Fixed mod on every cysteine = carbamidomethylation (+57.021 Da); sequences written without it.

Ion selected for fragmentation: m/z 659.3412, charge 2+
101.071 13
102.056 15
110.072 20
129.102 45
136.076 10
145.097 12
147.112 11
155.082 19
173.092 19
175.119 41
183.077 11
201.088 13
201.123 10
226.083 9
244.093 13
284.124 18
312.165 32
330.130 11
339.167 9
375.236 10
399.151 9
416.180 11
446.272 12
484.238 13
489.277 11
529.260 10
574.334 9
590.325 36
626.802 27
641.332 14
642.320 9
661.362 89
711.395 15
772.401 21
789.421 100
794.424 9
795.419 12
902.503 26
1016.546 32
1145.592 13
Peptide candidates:
1. ATENLQATNSIR (confidence 99%)
PTMs: none
Formula: C53H92N18O21
Matched intensity: 66%
Cleavages seen: 9 of 11
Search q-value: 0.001
From protein: 14-3-3 domain-containing protein (DPMN_062437, A0A9D4C8W1)
Protein positions: 155-166
Observed mass: 1316.668 Da
Specificity: one end was not made by the enzyme
Residues whose order the peaks leave open: A1-T2, S10-I11
Ion assignments: 789.421: y7+; 661.362: y6+; 175.119: y1+; 590.325: y5+; 1016.546: y9+; 902.503: y8+; 772.401: y7-NH3+; 173.092: b2+; 155.082: b2-H2O+; 284.124: b3-H2O+; 102.056: imm E; 101.071: imm Q; 1145.592: y10+; 244.093: internal EN; 145.097: a2+; 489.277: y4+; 416.180: b4+; 529.260: b5+; 375.236: y3+; 201.123: internal SI; 399.151: b4-NH3+; 226.083: internal EN-H2O

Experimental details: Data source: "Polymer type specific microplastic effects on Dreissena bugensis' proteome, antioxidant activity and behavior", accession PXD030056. Organism: Dreissena rostriformis bugensis. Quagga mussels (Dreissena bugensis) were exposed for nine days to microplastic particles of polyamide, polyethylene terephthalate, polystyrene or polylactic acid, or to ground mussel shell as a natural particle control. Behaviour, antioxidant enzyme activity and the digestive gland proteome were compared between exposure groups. Recorded for this sample: material: digestive gland. Enzyme used for proteolysis: trypsin. Note that the instrument was Q Exactive HF-X.